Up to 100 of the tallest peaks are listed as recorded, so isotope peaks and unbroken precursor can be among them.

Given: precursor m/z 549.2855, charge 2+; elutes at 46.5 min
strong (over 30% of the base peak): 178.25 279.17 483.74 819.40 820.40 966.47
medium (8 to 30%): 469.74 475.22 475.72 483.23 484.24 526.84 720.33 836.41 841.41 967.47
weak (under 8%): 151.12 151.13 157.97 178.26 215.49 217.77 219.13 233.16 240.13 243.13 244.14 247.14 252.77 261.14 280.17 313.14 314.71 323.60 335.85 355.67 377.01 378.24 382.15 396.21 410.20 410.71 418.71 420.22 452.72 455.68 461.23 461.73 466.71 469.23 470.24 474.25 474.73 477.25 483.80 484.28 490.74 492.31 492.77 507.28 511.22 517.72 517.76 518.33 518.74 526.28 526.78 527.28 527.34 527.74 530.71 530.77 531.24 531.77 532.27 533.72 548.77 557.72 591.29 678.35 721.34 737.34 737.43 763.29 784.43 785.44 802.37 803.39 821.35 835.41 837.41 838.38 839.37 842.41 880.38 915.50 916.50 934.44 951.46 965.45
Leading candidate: KQYGNEVFL
Estimated probability: 99%
Next best: none
Mass error: +1.0 ppm
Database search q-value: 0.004
Observed mass: 1096.556 Da
Residues the ladder does not order: K1-Q2
Fragment matches:
| m/z | ion |
|---|---|
| 819.40 | b7+ |
| 279.17 | y2+ |
| 483.74 | b8++ |
| 820.40 | b7+ 13C |
| 966.47 | b8+ |
| 475.22 | b8-NH3++ |
| 484.24 | b8++ 13C |
| 967.47 | b8+ 13C |
| 720.33 | b6+ |
| 475.72 | b8-NH3++ 13C |
| 841.41 | y7+ |
| 420.22 | b3+ |
| 678.35 | y6+ |
| 410.20 | b7++ |
| 802.37 | b7-NH3+ |
| 280.17 | y2+ 13C |
| 474.73 | b8-H2O++ |
| 247.14 | internal VF |
| 951.46 | y8-H2O+ |
| 591.29 | b5+ |
| 378.24 | y3+ |
| 507.28 | y4+ |
| 240.13 | b2-NH3+ |
| 842.41 | y7+ 13C |
| 477.25 | b4+ |
| 721.34 | b6+ 13C |
| 410.71 | b7++ 13C |

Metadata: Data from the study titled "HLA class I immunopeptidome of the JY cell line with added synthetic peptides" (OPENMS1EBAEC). Sample source (organism): Homo sapiens. Sample details: strain: JY cell line. Protease digestion: not performed. Peptides were fragmented with CID.